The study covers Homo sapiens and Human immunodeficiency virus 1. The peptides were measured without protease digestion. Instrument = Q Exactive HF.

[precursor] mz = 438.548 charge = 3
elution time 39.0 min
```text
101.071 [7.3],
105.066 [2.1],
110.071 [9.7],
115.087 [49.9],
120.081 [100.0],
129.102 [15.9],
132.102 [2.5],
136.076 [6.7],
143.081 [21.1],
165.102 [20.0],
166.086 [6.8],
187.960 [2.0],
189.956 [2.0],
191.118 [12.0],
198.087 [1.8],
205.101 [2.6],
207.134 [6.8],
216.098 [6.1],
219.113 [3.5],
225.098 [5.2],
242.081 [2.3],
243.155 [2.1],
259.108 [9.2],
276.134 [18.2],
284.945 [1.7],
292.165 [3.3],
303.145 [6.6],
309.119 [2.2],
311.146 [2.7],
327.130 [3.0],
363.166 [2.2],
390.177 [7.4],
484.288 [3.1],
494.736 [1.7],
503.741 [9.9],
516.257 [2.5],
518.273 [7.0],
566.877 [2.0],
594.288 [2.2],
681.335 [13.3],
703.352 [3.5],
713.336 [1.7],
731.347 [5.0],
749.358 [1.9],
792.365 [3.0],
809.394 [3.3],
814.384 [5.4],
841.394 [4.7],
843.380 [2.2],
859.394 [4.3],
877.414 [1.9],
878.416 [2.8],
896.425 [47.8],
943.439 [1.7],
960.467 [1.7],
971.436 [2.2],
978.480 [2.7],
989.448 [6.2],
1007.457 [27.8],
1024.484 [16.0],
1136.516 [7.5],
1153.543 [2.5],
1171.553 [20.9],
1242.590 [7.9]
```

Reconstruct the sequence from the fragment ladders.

The precursor at m/z 438.548, charge 3+, has a neutral mass of 1312.622 Da.

y ladder (C-terminus first), start = water + proton (19.018):
y1 166.086: +147.068 = F
y2 303.145: +137.059 = H
y3 390.177: +87.032 = S
y4 518.273: +128.096 = K
y5 681.335: +163.062 = Y
y6 809.394: +128.059 = Q
y7 896.425: +87.031 = S
y8 1024.484: +128.059 = Q
y9 1171.553: +147.069 = F
y10 1242.590: +71.037 = A
Step from the last y ion to MH+: 71.04 = A

The matched peptide reads AAFQSQYKSHF and has a calculated mass of 1312.620 Da.

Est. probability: 0.99
Labelled peaks: {"imm(Q)": 101.071, "imm(H)": 110.071, "a_2": 115.087, "imm(F)": 120.081, "imm(Y)": 136.076, "b_2": 143.081, "y_1": 166.086, "AF-CO internal": 191.118, "QS-H2O internal": 198.087, "QS internal": 216.098, "AF internal": 219.113, "SH internal": 225.098, "FQ internal": 276.134, "YK internal": 292.165, "y_2": 303.145, "FQS internal": 363.166, "y_3": 390.177, "y_8-H2O^2": 503.741, "YKSH internal": 516.257, "y_4": 518.273, "y_5": 681.335, "y_6-NH3": 792.365, "y_6": 809.394, "y_7-H2O": 878.416, "y_7": 896.425, "y_8-NH3": 1007.457, "y_8": 1024.484, "y_9-H2O": 1153.543, "y_9": 1171.553, "y_10": 1242.590}